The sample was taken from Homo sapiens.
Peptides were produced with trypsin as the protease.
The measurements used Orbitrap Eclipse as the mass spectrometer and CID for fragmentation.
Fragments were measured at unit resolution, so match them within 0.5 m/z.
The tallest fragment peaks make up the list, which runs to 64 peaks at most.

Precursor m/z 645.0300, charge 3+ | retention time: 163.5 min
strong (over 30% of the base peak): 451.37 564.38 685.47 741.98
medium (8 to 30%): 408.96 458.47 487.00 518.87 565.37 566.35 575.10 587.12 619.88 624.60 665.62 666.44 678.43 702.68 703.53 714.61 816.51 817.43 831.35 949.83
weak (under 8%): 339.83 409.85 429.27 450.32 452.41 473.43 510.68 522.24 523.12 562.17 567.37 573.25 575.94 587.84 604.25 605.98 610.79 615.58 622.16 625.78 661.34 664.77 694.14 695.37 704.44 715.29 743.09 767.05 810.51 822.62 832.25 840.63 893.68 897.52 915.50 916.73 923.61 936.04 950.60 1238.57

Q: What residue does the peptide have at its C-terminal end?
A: K, that is, lysine.

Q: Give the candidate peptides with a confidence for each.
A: (tmtpro)-ITFPC(cam)ISDMIK(tmtpro)
Estimated probability: 0.99

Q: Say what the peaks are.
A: {"451.37": "y1", "452.41": "y1 13C", "518.87": "b6++", "564.38": "y2", "619.88": "b8++", "666.44": "b3", "678.43": "y3-NH3", "685.47": "b9++", "695.37": "y3", "741.98": "b10++", "810.51": "y4", "897.52": "y5", "923.61": "b5", "1238.57": "b8"}

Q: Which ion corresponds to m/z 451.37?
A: That peak, m/z 451.37, is y1: the last residue (K), charge 1+.

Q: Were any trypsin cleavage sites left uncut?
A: No site was missed.